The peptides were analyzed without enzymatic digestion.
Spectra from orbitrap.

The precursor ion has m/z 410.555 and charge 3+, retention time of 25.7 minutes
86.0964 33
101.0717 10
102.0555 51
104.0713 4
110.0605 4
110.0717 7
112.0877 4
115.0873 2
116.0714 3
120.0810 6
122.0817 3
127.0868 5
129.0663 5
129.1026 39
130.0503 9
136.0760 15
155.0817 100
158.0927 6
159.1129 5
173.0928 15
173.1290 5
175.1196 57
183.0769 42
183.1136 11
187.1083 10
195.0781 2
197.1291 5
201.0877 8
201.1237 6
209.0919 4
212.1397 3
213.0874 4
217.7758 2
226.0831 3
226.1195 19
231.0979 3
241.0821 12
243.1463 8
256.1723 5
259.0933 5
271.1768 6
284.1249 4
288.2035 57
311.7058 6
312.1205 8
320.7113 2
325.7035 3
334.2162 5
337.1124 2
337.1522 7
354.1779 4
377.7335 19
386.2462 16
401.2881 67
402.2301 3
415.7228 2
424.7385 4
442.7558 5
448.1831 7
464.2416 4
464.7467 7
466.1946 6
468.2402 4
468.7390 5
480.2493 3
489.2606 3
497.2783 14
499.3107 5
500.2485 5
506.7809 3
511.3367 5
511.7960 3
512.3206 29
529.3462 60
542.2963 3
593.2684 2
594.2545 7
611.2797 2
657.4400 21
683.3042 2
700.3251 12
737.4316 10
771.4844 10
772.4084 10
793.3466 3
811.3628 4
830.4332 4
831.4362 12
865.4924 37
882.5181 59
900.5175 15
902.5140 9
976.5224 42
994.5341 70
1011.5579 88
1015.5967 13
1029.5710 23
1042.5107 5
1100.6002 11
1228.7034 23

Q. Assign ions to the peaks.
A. 175.1196 y1; 288.2035 y2; 401.2881 y3; 529.3462 y4; 657.4400 y5; 771.4844 y6; 386.2462 y6^2; 1029.5710 y8; 1100.6002 y9; 201.0877 b2; 158.0927 y1-NH3; 271.1768 y2-NH3; 511.3367 y4-H2O; 512.3206 y4-NH3; 320.7113 y5-NH3^2; 377.7335 y6-NH3^2; 882.5181 y7-H2O; 1011.5579 y8-H2O; 506.7809 y8-NH3^2; 542.2963 y9-NH3^2; 183.0769 b2-H2O; 312.1205 b3-H2O; 683.3042 b6-H2O; 811.3628 b7-H2O; 102.0555 a1; 173.0928 a2; 231.0979 int(EE-CO); 241.0821 int(EE-H2O); 243.1463 int(NK); 259.0933 int(EE); 500.2485 int(ENKQ); 86.0964 imm(L/I); 101.0717 imm(Q); 112.0877 imm(R-NH3)

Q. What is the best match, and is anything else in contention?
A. EAEENKQIIR 0.99

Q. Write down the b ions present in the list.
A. b2.

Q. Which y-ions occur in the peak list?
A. y1, y2, y3, y4, y5, y6, y8 and y9.